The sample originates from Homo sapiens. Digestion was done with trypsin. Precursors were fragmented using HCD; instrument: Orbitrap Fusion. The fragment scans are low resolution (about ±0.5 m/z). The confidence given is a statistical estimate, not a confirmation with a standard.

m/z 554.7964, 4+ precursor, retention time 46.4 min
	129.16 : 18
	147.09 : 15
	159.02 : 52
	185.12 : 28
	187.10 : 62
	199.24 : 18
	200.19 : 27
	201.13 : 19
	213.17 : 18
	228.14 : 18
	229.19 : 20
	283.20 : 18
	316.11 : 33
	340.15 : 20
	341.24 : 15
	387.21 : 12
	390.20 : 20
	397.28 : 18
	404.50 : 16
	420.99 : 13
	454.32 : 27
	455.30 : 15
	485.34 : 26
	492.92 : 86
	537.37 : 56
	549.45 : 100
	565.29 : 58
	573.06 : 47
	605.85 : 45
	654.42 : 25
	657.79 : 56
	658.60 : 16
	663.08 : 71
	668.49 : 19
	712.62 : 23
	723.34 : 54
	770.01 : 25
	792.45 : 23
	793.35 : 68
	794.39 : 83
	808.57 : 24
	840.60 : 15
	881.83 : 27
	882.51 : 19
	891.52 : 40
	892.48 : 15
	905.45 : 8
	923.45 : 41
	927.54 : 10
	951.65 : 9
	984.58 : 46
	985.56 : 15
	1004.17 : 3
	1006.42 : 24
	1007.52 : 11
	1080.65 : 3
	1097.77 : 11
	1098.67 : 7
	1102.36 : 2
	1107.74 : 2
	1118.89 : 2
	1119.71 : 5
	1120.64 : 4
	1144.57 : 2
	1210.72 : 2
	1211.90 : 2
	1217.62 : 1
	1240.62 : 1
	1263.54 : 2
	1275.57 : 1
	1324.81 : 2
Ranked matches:
- DHSPQLDVNLLGSSVIHKEK, 99%
Molecular formula: C96H158N28O32
Calculated monoisotopic mass: 2215.1597 Da
Bonds covered: 12 of 19
Labelled peaks: 147.09 = y_1, 654.42 = y_5, 840.60 = y_7, 420.99 = y_7^2, 927.54 = y_8, 984.58 = y_9, 492.92 = y_9^2, 1097.77 = y_10, 549.45 = y_10^2, 1210.72 = y_11, 605.85 = y_11^2, 1324.81 = y_12, 663.08 = y_12^2, 712.62 = y_13^2, 770.01 = y_14^2, 340.15 = b_3, 565.29 = b_5, 283.20 = b_5^2, 793.35 = b_7, 397.28 = b_7^2, 1006.42 = b_9, 1119.71 = b_10, 129.16 = y_1-H2O, 387.21 = y_3-NH3, 1080.65 = y_10-NH3, 723.34 = b_14-H2O^2, 404.50 = y_11^3 or y_3, 985.56 = y_9 13C, 1007.52 = b_9 13C, 1098.67 = y_10 13C, 1120.64 = b_10 13C, 1211.90 = y_11 13C